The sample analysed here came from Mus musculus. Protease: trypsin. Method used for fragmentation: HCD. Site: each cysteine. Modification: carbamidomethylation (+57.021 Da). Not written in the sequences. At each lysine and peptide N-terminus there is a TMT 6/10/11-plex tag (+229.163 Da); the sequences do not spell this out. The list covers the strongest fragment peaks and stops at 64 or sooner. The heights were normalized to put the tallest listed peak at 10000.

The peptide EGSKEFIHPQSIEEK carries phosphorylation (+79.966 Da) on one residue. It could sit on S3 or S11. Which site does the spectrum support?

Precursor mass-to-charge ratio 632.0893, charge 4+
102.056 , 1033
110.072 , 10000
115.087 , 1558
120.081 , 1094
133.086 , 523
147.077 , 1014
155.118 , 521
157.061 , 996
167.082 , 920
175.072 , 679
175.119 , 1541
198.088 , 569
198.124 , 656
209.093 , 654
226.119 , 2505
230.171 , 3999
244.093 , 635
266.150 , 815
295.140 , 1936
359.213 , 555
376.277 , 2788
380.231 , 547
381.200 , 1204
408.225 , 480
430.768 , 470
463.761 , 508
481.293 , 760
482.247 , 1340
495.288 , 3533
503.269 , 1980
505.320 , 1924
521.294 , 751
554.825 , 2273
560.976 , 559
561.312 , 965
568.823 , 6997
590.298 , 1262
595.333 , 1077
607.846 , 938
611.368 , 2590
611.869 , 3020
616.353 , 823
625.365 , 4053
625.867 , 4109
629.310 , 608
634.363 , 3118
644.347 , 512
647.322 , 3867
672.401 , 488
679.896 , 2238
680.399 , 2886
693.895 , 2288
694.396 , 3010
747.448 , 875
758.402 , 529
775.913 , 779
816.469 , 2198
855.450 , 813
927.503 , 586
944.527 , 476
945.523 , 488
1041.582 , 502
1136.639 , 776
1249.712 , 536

The site is S11, and the peptide is written EGSKEFIHPQS[Phospho]IEEK. Compatible with b5++ at 495.288, b6++ at 568.823 and b7++ at 625.365: S11. Not compatible: S3.

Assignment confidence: 99%
Fragment matches: E immonium = 102.06, H immonium = 110.07, F immonium = 120.08, int. PQ-CO = 198.12, int. PQ = 226.12, whole tag = 230.17, b1+ = 359.21, y1+ = 376.28, b4++ = 430.77, b5++ = 495.29, b3+ = 503.27, y2+ = 505.32, y7-H3PO4++ = 521.29, b6++ = 568.82, y3-H2O+ = 616.35, b7++ = 625.37, b7++ isotope = 625.87, y3+ = 634.36, b8++ = 693.90, b8++ isotope = 694.40, y4+ = 747.45, y5-H3PO4+ = 816.47, y6-H3PO4+ = 944.53, y6-H3PO4+ isotope = 945.52, y7-H3PO4+ = 1041.58, b6+ = 1136.64, b7+ = 1249.71